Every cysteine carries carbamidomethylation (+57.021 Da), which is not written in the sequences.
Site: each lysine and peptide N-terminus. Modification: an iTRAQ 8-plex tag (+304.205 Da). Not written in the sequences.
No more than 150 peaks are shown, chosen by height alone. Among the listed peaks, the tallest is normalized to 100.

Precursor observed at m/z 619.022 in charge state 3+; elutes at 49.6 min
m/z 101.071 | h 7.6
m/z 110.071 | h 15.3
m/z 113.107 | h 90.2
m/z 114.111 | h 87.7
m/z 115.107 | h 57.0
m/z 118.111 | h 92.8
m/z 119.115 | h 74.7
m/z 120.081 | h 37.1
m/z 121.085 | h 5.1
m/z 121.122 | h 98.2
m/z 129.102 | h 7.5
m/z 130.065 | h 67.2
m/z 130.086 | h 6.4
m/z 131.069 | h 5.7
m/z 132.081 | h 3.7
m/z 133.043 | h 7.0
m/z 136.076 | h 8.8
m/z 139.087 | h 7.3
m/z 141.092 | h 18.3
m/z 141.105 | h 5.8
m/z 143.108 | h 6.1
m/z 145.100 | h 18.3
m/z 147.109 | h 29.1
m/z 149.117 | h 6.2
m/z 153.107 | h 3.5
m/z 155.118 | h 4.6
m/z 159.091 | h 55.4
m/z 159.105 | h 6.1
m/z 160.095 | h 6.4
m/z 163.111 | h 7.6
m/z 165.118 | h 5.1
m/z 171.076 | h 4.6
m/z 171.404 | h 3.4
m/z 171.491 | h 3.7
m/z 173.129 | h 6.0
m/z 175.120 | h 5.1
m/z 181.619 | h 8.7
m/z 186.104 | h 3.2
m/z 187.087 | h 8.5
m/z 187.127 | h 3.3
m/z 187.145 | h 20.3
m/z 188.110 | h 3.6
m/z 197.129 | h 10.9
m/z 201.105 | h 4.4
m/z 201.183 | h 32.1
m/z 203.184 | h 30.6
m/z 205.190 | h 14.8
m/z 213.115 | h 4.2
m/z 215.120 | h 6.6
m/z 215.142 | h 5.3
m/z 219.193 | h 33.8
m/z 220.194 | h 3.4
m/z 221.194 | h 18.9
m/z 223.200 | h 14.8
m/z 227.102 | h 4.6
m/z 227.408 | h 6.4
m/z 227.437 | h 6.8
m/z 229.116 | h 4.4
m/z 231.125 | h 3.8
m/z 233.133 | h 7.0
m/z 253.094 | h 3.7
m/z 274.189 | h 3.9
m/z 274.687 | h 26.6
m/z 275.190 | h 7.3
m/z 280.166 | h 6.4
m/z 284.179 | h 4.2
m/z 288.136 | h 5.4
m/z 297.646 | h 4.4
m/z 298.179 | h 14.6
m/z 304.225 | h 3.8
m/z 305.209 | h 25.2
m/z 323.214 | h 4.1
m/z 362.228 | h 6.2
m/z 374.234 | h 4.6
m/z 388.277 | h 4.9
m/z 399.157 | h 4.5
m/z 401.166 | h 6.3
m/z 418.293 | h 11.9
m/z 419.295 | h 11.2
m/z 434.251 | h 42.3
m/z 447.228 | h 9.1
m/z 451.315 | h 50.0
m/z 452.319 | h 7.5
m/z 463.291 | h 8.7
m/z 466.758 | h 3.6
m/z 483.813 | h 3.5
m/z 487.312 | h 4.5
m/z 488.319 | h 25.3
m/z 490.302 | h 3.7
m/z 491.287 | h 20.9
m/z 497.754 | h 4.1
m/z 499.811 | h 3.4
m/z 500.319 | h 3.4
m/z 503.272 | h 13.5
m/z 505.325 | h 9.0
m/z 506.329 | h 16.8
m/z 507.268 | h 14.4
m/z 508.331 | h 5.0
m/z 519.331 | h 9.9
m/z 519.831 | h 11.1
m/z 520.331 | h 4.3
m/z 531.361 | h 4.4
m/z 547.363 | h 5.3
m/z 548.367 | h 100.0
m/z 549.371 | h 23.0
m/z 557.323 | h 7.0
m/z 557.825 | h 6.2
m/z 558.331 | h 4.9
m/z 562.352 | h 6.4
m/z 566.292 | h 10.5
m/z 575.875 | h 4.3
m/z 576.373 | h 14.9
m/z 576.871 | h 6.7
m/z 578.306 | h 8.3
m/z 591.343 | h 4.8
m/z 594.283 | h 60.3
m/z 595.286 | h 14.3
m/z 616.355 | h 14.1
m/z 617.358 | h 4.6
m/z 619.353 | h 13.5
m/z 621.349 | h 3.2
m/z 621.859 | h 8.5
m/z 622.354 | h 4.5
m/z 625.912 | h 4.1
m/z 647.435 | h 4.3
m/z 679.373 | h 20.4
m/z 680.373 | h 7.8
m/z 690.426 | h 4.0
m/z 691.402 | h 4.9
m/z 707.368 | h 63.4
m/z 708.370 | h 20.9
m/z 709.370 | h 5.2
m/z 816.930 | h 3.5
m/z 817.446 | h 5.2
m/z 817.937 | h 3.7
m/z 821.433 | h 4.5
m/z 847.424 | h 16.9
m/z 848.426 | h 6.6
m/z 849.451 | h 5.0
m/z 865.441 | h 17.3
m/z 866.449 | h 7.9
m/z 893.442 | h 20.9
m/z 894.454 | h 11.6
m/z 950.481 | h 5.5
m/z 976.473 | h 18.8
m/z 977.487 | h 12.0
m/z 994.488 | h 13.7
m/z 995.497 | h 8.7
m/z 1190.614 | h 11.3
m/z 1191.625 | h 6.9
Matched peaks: 451.315 y1+ +K, 548.367 y2+ +P, 274.687 y2++, 647.435 y3+ +V, 434.251 b1+ +E, 594.283 b2+ +C, 707.368 b3+ +I, 893.442 b4+ +W, 994.488 b5+ +T, 976.473 b5-H2O+, 1190.614 b7-H2O+, 566.292 a2+, 679.373 a3+, 133.043 immonium C(cam), 159.091 immonium W, 305.209 tag ion, 113.107 reporter ion, 114.111 reporter ion, 115.107 reporter ion, 118.111 reporter ion, 119.115 reporter ion, 121.122 reporter ion, 160.095 immonium W M+1, 275.190 y2++ M+1, 452.319 y1+ M+1, 549.371 y2+ M+1, 595.286 b2+ M+1, 680.373 a3+ M+1, 708.370 b3+ M+1, 709.370 b3+ M+2, 995.497 b5+ M+1, 1191.625 b7-H2O+ M+1
Possible sequences:
1) ECIWTITVPK, 99%
Mods: only the fixed ones
Molecular formula: C71[13C]14H139N19[15N]2O22S
Calculated monoisotopic mass: 1854.0535 Da
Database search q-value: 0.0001
Source protein: Procollagen C-endopeptidase enhancer (PCOLCE, A0A8C2Y0C4)
Taxon: Capra hircus
Neutral mass: 1854.044 Da
Residues the ladder does not order: I6-T7

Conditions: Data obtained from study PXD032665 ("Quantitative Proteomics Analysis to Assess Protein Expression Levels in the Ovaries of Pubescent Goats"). Biological source: Capra hircus. Recorded for this sample: strain: Anhui white goat; material: ovary; itraq mix: prepubertal and pubertal ovaries. Digestion protease: trypsin. Data were collected on Q Exactive HF.